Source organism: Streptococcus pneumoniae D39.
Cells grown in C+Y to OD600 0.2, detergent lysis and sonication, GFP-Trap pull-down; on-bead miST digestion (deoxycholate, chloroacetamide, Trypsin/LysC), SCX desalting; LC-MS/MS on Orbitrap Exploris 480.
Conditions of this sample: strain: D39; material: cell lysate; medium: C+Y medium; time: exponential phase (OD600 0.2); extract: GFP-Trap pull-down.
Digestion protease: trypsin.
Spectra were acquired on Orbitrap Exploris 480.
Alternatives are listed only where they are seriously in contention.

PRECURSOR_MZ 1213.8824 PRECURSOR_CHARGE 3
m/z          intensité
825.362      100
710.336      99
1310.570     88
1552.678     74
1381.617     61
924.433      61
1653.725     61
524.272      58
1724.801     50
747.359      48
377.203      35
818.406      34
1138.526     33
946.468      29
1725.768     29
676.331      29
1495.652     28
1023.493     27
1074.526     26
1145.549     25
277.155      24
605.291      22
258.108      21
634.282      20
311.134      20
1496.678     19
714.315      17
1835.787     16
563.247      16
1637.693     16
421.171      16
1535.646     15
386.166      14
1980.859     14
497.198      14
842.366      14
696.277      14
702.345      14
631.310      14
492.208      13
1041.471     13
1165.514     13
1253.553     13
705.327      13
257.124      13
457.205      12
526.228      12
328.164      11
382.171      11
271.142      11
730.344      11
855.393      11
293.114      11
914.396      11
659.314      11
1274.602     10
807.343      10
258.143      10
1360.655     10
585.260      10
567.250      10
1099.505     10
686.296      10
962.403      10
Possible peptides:
- LYEQAAAAQQAQEGAEGAQATGNAGDDVVDGEFTEK, 0.99
Modifications: none; Molecular formula: C151H231N43O62; Precursor mass error: +0.2 ppm; Intensity explained: 74%; Bond coverage: 22 of 35; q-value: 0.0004; Protein: Chaperone protein DnaK (dnaK, Q04LY0); Protein's organism: Streptococcus pneumoniae; Precursor neutral mass: 3638.625 Da
Interpreted peaks:
377.20: y3 +TEK
524.27: y4 +F
710.34: y6 +GE
825.36: y7 +D
924.43: y8 +V
1023.49: y9 +V
1138.53: y10 +D
1253.55: y11 +D
1310.57: y12 +G
1381.62: y13 +A
1495.65: y14 +N
1552.68: y15 +G
1653.73: y16 +T
1980.86: y20
277.16: b2 +LY
605.29: b5 +EQA
676.33: b6 +A
747.36: b7 +A
818.41: b8 +A
946.47: b9 +Q
1074.53: b10 +Q
1145.55: b11 +A
258.14: y2-H2O
807.34: y7-H2O
1535.65: y15-NH3
1835.79: y18-NH3
730.34: b7-NH3
257.12: internal-QQ
258.11: internal-EQ
271.14: internal-QAA
293.11: internal-YE
328.16: internal-AQQ
386.17: internal-AQEG
421.17: internal-YEQ
457.21: internal-QAQE
492.21: internal-YEQA